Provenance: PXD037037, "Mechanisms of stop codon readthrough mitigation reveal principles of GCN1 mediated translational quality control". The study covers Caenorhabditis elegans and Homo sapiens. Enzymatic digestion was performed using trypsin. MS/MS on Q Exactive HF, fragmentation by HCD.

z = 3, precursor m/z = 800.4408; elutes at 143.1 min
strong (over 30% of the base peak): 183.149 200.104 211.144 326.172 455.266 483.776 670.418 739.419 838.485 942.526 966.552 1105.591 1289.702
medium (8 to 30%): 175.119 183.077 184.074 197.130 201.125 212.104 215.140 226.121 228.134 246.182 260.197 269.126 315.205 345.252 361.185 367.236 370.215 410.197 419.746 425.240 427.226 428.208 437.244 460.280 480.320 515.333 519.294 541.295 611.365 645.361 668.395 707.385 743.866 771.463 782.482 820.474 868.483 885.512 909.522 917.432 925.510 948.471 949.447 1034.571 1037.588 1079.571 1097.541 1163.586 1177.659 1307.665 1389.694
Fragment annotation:
246.182: y2
345.252: y3
460.280: y4
670.418: y6
771.463: y7
885.512: y8
942.526: y9
1105.591: y10
211.144: b2
367.236: b4
480.320: b5
611.365: b6
739.419: b8
838.485: b9
909.522: b10
966.552: b11
1037.588: b12
868.483: y8-NH3
925.510: y9-NH3
820.474: b9-H2O
1177.659: b14-H2O
183.149: a2
200.104: internal AGA
228.134: internal GAV
326.172: internal PID
425.240: internal PIDV
Possible identities:
* PIVGLMGAVAGAASVYGNTPIDVVK, probability 99%
Elemental formula: C108H179N27O32S | Share of listed intensity explained: 56% | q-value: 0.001 | Protein match: Putative tricarboxylate transport protein, mitochondrial (K11H3.3, P34519) | Species: Caenorhabditis elegans | Measured neutral mass: 2398.301 Da